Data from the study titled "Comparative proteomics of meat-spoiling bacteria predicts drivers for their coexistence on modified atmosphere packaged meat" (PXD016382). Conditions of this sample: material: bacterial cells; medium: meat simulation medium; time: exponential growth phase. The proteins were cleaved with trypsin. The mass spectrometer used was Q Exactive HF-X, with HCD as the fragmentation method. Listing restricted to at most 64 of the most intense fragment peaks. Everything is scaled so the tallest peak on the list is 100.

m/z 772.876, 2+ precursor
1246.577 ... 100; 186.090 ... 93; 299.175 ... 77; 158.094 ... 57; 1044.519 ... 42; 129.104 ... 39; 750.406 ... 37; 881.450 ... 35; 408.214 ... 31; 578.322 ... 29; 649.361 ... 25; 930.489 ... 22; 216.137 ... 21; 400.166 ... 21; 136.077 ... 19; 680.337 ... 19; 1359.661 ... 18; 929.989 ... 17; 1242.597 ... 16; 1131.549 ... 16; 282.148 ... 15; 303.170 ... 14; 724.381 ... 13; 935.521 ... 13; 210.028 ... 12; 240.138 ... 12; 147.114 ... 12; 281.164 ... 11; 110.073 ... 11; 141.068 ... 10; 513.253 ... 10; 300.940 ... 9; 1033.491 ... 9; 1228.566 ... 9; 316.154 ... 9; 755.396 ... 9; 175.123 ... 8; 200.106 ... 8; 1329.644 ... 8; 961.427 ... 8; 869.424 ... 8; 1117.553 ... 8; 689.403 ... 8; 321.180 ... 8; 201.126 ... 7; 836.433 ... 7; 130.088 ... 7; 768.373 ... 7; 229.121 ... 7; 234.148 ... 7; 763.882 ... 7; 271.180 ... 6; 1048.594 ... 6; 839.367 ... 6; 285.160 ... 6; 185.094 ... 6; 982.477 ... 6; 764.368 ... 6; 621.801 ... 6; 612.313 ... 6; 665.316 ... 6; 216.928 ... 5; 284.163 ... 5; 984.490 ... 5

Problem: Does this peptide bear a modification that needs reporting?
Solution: Modified: yes (deamidation on N4).

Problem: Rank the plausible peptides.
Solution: NALN[Deamidated]SYMTAGISSSK
Posterior probability: 0.99
Close rivals: n/a

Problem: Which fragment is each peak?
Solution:
| m/z | ion |
|---|---|
| 147.114 | y1+ |
| 234.148 | y2+ |
| 321.180 | y3+ |
| 408.214 | y4+ |
| 578.322 | y6+ |
| 649.361 | y7+ |
| 750.406 | y8+ |
| 881.450 | y9+ |
| 1044.519 | y10+ |
| 1131.549 | y11+ |
| 1246.577 | y12+ |
| 1359.661 | y13+ |
| 680.337 | y13++ |
| 186.090 | b2+ |
| 299.175 | b3+ |
| 129.104 | y1-H2O+ |
| 130.088 | y1-NH3+ |
| 216.137 | y2-H2O+ |
| 303.170 | y3-H2O+ |
| 1228.566 | y12-H2O+ |
| 281.164 | b3-H2O+ |
| 282.148 | b3-NH3+ |
| 158.094 | a2+ |
| 271.180 | a3+ |
| 764.368 | precursor-NH3++ |
| 201.126 | int IS |
| 229.121 | int LN[Deamidated] |
| 316.154 | int LN[Deamidated]S |
| 136.077 | Y immonium |

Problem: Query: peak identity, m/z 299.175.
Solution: m/z 299.175 is identified as b3+, representing the first 3 residues (NAL), charge 1+.